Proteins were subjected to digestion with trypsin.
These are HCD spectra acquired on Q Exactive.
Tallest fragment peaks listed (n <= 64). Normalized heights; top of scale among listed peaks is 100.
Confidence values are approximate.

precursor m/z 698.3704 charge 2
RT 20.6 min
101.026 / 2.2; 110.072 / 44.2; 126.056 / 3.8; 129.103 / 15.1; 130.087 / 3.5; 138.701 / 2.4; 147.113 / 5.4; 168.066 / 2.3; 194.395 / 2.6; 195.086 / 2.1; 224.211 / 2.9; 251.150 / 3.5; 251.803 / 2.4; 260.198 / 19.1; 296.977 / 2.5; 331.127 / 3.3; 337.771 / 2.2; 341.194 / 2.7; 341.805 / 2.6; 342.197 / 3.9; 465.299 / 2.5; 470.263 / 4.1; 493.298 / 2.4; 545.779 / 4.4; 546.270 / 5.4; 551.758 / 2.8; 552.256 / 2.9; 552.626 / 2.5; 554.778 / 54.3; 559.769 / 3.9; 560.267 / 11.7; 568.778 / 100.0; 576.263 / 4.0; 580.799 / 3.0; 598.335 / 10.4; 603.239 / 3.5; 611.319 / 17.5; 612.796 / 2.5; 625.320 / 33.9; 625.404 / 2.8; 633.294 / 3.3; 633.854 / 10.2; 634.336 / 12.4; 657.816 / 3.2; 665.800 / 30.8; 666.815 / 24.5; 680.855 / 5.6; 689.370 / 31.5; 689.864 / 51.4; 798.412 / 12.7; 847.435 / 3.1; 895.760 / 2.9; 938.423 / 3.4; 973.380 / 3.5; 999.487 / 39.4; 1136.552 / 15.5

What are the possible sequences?
EAQRIAESNHIK, firm

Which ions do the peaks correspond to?
147.11 (y1), 260.20 (y2), 633.85 (y11 2+), 598.34 (b5), 798.41 (b7), 999.49 (b9), 1136.55 (b10), 568.78 (b10 2+), 625.32 (b11 2+), 129.10 (y1-H2O), 130.09 (y1-NH3), 559.77 (b10-H2O 2+), 560.27 (b10-NH3 2+), 689.37 (p-H2O 2+), 689.86 (p-NH3 2+), 251.15 (internal HI), 331.13 (internal ESN), 110.07 (immonium H)